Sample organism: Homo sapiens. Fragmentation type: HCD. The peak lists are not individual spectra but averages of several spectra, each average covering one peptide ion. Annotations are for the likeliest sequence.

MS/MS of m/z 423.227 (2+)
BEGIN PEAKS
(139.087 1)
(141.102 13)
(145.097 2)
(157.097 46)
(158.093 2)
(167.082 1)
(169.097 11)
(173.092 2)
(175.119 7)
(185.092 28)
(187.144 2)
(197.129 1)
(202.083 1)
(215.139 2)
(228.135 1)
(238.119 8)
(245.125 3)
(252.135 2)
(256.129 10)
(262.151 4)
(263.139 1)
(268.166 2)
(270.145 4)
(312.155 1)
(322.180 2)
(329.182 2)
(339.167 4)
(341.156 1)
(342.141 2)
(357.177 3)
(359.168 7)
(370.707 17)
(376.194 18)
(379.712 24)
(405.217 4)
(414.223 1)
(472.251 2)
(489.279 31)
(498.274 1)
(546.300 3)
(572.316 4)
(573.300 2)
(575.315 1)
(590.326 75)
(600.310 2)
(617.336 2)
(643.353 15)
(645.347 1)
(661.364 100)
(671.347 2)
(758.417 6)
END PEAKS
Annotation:
y1 +R	175.119
y2 +S	262.151
y4 +VQ	489.279
y5 +T	590.326
y6 +A	661.364
y7 +P	758.417
y7 2+	379.712
b2 +SP	185.092
b3 +A	256.129
b4 +T	357.177
y1-NH3	158.093
y2-NH3	245.125
y4-NH3	472.251
y5-H2O	572.316
y5-NH3	573.300
y6-H2O	643.353
y6-H2O 2+	322.180
y7-H2O 2+	370.707
b2-H2O	167.082
b3-H2O	238.119
b4-H2O	339.167
a2	157.097
a3	228.135
a4	329.182
parent-H2O 2+	414.223
internal PA-CO	141.102
internal AT-CO	145.097
internal PA	169.097
internal AT	173.092
internal PAT-H2O	252.135
internal PAT	270.145
Possible sequences:
  SPATVQSR	secure
Mods: none | Molecular formula: C34H60N12O13 | Calculated monoisotopic mass: 844.4403 Da | Backbone bonds with an ion: 6 of 7 | Order taken from the database: V5-Q6